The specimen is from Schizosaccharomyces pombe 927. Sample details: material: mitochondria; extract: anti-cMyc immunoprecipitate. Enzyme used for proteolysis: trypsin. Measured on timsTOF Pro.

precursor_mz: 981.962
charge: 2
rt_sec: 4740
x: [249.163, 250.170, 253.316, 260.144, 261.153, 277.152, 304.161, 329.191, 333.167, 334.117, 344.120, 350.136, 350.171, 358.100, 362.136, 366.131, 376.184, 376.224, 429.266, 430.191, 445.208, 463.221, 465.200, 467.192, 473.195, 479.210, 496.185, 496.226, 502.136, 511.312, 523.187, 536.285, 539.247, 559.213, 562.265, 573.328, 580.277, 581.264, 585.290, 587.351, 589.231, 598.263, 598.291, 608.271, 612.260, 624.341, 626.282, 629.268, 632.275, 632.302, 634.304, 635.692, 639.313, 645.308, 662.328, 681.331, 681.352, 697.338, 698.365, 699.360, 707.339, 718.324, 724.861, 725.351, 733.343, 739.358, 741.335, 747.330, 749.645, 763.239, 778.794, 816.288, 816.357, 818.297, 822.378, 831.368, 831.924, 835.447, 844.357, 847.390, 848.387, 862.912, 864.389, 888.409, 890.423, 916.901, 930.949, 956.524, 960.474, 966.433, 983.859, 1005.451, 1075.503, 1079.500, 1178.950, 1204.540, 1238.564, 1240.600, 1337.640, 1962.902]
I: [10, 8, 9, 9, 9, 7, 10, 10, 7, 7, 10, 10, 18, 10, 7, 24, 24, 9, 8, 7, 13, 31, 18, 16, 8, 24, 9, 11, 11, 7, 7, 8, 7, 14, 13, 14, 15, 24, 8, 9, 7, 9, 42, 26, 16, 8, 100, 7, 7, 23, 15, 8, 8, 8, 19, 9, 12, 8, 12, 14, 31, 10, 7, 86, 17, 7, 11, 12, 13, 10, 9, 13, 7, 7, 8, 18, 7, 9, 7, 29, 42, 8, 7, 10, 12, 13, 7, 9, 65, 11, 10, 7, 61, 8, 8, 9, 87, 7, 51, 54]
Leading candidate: LFDSYVYDINTAEQER (99%)
PTMs: none; Calculated monoisotopic mass: 1961.9007 Da; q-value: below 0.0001; From protein: Thiamine-repressible acid phosphatase SPBC21H7.03c (SPBC21H7.03c, O60172)
Ions assigned:
- 304.16: y2+
- 350.14: internal-FDS
- 350.17: internal-SYV
- 366.13: internal-DSY
- 376.18: b3+
- 430.19: internal-TAEQ
- 445.21: b4-H2O+
- 463.22: b4+
- 465.20: internal-DSYV
- 598.29: a5+
- 608.27: b5-H2O+
- 626.28: b5+
- 632.30: y5+
- 707.34: b6-H2O+
- 725.35: b6+
- 733.34: y6+
- 847.39: y7+
- 888.41: b7+
- 916.90: y15-NH3++
- 960.47: y8+
- 1075.50: y9+
- 1238.56: y10+
- 1337.64: y11+
- 1962.90: p+